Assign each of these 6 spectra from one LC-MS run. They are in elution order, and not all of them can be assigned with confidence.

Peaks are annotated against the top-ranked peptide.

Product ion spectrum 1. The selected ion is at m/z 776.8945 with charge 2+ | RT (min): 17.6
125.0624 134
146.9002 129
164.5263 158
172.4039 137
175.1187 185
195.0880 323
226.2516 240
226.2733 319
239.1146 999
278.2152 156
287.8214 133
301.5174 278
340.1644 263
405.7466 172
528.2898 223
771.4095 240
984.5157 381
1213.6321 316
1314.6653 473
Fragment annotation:
ion	m/z
y1 +R	175.1187
y5	528.2898
y8 +AAT	771.4095
y11 +GGV	984.5157
y13 +TQ	1213.6321
y14 +T	1314.6653
b2 +TH	239.1146
b3 +T	340.1644
Likeliest peptide: THTTQGGVAATPGAQR (prob. 90%)
Modified residues: none
Precursor error: -0.6 ppm
Bond coverage: 6 of 15
Protein: Response regulator transcription factor (OGH68_24690, A0ABY6ILT4)
Position in protein: 4-19

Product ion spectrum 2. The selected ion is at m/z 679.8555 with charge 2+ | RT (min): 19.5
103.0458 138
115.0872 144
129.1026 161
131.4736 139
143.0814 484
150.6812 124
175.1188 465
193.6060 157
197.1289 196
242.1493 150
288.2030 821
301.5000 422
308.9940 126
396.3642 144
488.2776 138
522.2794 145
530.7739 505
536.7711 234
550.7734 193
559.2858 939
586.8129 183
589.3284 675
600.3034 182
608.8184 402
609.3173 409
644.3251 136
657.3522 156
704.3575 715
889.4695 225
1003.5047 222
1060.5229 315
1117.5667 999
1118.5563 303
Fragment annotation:
ion	m/z
y1 +R	175.1188
y2 +I	288.2030
y4 +AE	488.2776
y5 +T	589.3284
y6 +D	704.3575
y7 +K[+57.0215]	889.4695
y8 +N	1003.5047
y9 +G	1060.5229
y9 2+	530.7739
y10 +G	1117.5667
y10 2+	559.2858
y11 2+ +V	608.8184
y12 2+ +A	644.3251
b2 +AA	143.0814
b3 +V	242.1493
y10-NH3 2+	550.7734
y11-NH3 2+	600.3034
a2	115.0872
y11 2+ 13C	609.3173
Likeliest peptide: AAVGGNK[+57.0215]DTAEIR (prob. 75%)

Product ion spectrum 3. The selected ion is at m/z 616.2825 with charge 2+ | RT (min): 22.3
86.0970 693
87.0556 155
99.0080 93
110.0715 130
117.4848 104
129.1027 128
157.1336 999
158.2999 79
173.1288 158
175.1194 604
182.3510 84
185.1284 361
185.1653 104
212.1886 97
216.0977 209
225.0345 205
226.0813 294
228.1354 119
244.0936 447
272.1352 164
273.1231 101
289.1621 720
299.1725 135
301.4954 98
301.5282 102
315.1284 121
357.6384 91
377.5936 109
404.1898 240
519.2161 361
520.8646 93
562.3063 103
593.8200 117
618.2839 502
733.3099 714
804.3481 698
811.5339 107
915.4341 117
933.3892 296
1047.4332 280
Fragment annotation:
ion	m/z
y1 +R	175.1194
y2 +N	289.1621
y3 +N[+0.9840]	404.1898
y4 +D	519.2161
y5 +V	618.2839
y6 +D	733.3099
y7 +A	804.3481
y8 +E	933.3892
y9 +N	1047.4332
b2 +AL	185.1284
b3 +N	299.1725
y2-NH3	272.1352
a2	157.1336
internal NE-CO	216.0977
internal NE-H2O	226.0813
internal LN	228.1354
internal NE	244.0936
internal NEA	315.1284
L/I immonium	86.0970
N immonium	87.0556
Likeliest peptide: ALNEADVDN[+0.9840]NR (prob. 95%)
Modified residues: deamidation on N9
Precursor error: +2.3 ppm
Bond coverage: 9 of 10
Protein: Small ribosomal subunit protein uS9 (rpsI, A0ABY6IA84)
Position in protein: 125-135

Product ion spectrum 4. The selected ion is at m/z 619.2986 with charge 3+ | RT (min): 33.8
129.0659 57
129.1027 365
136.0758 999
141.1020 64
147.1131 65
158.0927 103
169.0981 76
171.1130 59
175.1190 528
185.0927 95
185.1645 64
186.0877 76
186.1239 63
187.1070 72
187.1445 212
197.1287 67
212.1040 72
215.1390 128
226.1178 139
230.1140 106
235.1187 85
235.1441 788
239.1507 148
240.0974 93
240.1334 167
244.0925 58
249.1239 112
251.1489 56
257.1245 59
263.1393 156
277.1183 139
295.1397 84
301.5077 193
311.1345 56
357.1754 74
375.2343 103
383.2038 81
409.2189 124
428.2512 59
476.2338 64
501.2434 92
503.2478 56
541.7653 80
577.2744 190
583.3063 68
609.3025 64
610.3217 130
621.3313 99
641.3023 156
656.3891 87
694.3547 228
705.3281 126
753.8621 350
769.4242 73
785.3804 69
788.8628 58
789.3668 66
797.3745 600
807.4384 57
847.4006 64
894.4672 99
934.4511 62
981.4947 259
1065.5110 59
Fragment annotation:
ion	m/z
y1 +R	175.1190
y3 +YA	409.2189
y5 +AE	609.3025
y6 2+ +R	383.2038
y8 2+ +AD	476.2338
y10 2+ +AM	577.2744
y11 2+ +Q	641.3023
y12 2+ +Q	705.3281
y13 2+ +P	753.8621
y14 2+ +S	797.3745
b2 +YV	263.1393
y1-NH3	158.0927
y14-NH3 2+	788.8628
a2	235.1441
internal VS-H2O	169.0981
internal SP	185.0927
internal VS	187.1070
internal PQ	226.1178
internal QQ	257.1245
Y immonium	136.0758
y14-NH3 2+ 13C	789.3668
Likeliest peptide: YVSPQQAMADRAEYAR (prob. 99%)
Modified residues: none
Precursor error: +3.1 ppm
Bond coverage: 10 of 15
Protein: Proteasome subunit alpha (prcA, A0ABY6I2K3)
Position in protein: 6-21

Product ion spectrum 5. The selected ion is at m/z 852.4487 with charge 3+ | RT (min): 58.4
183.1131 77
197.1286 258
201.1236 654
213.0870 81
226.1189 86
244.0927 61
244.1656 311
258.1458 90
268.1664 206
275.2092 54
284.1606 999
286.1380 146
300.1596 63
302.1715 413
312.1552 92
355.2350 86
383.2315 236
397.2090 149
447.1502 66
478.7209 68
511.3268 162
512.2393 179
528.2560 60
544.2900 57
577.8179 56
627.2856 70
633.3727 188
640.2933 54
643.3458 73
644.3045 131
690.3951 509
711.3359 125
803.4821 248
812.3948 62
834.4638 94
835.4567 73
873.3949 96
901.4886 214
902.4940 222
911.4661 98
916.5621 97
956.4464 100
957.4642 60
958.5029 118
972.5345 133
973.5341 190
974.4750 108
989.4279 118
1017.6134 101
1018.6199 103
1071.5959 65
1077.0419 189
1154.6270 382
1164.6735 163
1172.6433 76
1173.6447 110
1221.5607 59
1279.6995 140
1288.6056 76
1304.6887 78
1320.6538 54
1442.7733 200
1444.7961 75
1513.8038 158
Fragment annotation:
ion	m/z
y2 +KK	275.2092
y6	633.3727
y7 +G	690.3951
y8 +I	803.4821
y9 +I	916.5621
y10 +T	1017.6134
y11 +F	1164.6735
y12 +D	1279.6995
y13 +Y	1442.7733
y14 +A	1513.8038
y20 2+	1077.0419
b2 +TV	201.1236
b3 +T	302.1715
b2-H2O	183.1131
b3-H2O	284.1606
b4-H2O	383.2315
internal VP	197.1286
internal DQ	244.0927
internal PVA	268.1664
internal PVAE	397.2090
internal PVAED	512.2393
internal PVAEDQ	640.2933
y10 13C	1018.6199
Likeliest peptide: TVTVPVAEDQAYDFTIIGPGGFKK isolated at M+2 (prob. 99%)
Modified residues: none
Bond coverage: 13 of 23

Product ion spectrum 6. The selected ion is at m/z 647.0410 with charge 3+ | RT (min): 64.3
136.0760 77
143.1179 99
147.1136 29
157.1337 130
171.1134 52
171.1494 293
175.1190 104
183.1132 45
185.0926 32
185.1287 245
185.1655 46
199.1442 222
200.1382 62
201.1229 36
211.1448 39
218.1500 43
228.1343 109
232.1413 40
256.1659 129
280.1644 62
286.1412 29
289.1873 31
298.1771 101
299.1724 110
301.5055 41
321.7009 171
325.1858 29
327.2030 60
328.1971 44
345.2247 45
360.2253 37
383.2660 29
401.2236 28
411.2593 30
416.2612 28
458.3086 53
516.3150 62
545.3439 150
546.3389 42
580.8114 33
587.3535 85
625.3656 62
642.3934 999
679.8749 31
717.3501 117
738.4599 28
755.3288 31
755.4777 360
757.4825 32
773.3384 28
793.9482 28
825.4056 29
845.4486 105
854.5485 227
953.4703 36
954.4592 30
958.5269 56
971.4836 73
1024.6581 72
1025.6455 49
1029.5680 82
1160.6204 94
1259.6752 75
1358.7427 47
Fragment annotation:
ion	m/z
y1 +R	175.1190
y2 +G	232.1413
y3 +L	345.2247
y4 +L	458.3086
y5 +S	545.3439
y6 +P	642.3934
y6 2+	321.7009
y7 +L	755.4777
y8 +V	854.5485
y10 +GL	1024.6581
b2 +VV	199.1442
b11	971.4836
y3-NH3	328.1971
y6-NH3	625.3656
b9-H2O	825.4056
b11-H2O	953.4703
b11-NH3	954.4592
a2	171.1494
internal GL-CO	143.1179
internal GL	171.1134
internal SL-H2O	183.1132
internal PS	185.0926
internal SL	201.1229
internal LP	211.1448
internal LPS-H2O	280.1644
internal LPS	298.1771
internal GLVL	383.2660
internal LPSL	411.2593
Likeliest peptide: VVIDASNGSAGLVLPSLLGR isolated at M+1 (prob. 99%)
Modified residues: none
Bond coverage: 11 of 19
Protein: Mannose-1-phosphate guanyltransferase (OGH68_05600, A0ABY6IHB4)
Position in protein: 291-310

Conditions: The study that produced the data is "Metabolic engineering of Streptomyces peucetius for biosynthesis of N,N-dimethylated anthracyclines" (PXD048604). Sample source (organism): Streptomyces peucetius subsp. caesius. Protease used: trypsin. Precursors were fragmented using HCD; instrument: Q Exactive HF.